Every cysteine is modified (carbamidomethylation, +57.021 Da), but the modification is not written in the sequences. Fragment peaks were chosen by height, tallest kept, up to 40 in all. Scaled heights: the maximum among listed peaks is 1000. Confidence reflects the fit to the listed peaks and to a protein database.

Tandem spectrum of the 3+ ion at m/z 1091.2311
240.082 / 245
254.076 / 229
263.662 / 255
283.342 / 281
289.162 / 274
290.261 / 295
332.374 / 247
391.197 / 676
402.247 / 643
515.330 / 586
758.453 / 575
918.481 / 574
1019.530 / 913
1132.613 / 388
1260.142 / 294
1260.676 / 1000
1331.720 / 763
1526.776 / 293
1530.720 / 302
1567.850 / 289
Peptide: NLYLTGQDVFLCGFAGALAGALTCGSVILNR
Reliability: fairly confident
Close rivals: none
Modified residues: only the fixed ones | Chemical formula: C145H231N39O43S2 | Monoisotopic mass: 3270.6529 Da | Mass error: +5.7 ppm | Backbone bonds with an ion: 10 of 30 | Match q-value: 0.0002 | Protein match: All-trans-retinol 13,14-reductase (retsat.2, A0A8C4HDT6) | Location: 521-551 | Observed mass: 3270.671 Da | Order not shown by the fragments: N1-Y3, L4-L18, G20-A21, G25-V27, N30-R31
Interpreted peaks: {"289.16": "y2+", "391.20": "b3+", "402.25": "y3+", "515.33": "y4+", "758.45": "y7+", "918.48": "y8+", "1019.53": "y9+", "1132.61": "y10+", "1260.68": "y12+", "1331.72": "y13+"}

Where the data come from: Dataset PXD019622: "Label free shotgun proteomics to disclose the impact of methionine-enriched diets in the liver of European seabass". This sample is of Dicentrarchus labrax origin. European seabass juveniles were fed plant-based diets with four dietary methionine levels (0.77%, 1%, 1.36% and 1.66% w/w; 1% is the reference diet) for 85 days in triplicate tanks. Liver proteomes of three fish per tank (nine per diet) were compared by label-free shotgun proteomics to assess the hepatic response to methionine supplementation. Sample conditions: material: liver; time: 85 days of feeding. Peptides were produced with trypsin as the protease. Spectrometer: Q Exactive.